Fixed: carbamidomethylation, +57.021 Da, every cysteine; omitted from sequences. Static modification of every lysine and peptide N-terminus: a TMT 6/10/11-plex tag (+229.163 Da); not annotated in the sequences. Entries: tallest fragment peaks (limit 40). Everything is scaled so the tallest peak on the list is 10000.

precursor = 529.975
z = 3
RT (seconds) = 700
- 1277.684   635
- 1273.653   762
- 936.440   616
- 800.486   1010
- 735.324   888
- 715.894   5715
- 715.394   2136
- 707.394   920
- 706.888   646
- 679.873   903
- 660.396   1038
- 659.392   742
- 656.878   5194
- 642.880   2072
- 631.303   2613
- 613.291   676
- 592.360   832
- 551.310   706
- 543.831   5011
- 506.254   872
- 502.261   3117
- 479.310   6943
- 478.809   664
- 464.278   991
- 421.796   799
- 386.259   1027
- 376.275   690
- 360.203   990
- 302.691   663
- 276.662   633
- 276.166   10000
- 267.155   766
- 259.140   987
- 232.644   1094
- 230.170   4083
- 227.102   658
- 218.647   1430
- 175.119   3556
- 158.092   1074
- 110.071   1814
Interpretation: GVVKDEPETR, 0.99
Modifications: only the fixed ones; Formula: C63[13C]8H120N16[15N]2O22; Monoisotopic mass: 1586.9034 Da; Matched intensity: 61%; Backbone bonds with an ion: 7 of 9; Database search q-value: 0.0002; Neutral mass: 1586.903 Da; Stretches of unproven order: G1-V2, V3-K4
Peak assignments: y1-NH3+ = 158.092 | y1+ = 175.119 | int EP = 227.102 | cleaved tag = 230.170 | y2-NH3+ = 259.140 | y2+ = 276.166 | b2+ = 386.259 | b4++ = 421.796 | b5++ = 479.310 | y4+ = 502.261 | b6++ = 543.831 | b7++ = 592.360 | y5-H2O+ = 613.291 | y5+ = 631.303 | b8++ = 656.878

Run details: Source organism: Gallus gallus. Enzyme used for proteolysis: trypsin. Mass spectrometer: Q Exactive Plus. Fragmentation method: HCD.